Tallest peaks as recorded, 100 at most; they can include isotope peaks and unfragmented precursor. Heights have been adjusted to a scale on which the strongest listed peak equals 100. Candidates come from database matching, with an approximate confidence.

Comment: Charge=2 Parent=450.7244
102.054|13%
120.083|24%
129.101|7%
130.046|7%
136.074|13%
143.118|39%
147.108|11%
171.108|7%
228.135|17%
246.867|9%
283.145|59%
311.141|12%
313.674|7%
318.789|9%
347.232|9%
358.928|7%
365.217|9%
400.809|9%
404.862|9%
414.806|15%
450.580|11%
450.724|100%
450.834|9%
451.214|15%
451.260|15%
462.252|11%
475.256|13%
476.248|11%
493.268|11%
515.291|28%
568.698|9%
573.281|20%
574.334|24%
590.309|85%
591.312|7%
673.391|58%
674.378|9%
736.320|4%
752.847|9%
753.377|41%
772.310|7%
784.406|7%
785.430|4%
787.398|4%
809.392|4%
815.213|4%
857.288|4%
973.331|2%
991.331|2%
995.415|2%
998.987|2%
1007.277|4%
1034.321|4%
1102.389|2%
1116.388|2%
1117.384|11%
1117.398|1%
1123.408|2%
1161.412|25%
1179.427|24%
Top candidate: FYQDISK
Certainty: near certain, 98%
PTMs: none | Elemental formula: C42H61N9O13 | Bonds covered: 4 of 6 | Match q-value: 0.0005 | Measured neutral mass: 899.434 Da
Assignments:
120.083	F immonium
129.101	y1-H2O
136.074	Y immonium
283.145	a2
311.141	b2
347.232	y3
450.724	precursor++
462.252	y4
573.281	y5-NH3
590.309	y5
591.312	y5 isotope
736.320	b6-H2O
753.377	y6

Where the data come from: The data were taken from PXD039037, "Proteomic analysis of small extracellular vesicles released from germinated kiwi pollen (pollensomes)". Organism(s): Actinidia chinensis. EVs pelleted by ultracentrifugation (100000 g) from germination medium, lysed in RIPA, S-trap trypsin digestion, RP-HPLC (C18 microflow) on TripleTOF 6600+, data-dependent acquisition (Top 30). Conditions of this sample: material: extracellular vesicles from pollen; treatment: germinated pollen; medium: germination medium (10% sucrose, boric acid, calcium nitrate). Enzyme used for proteolysis: trypsin. The peptides were measured on TripleTOF 6600.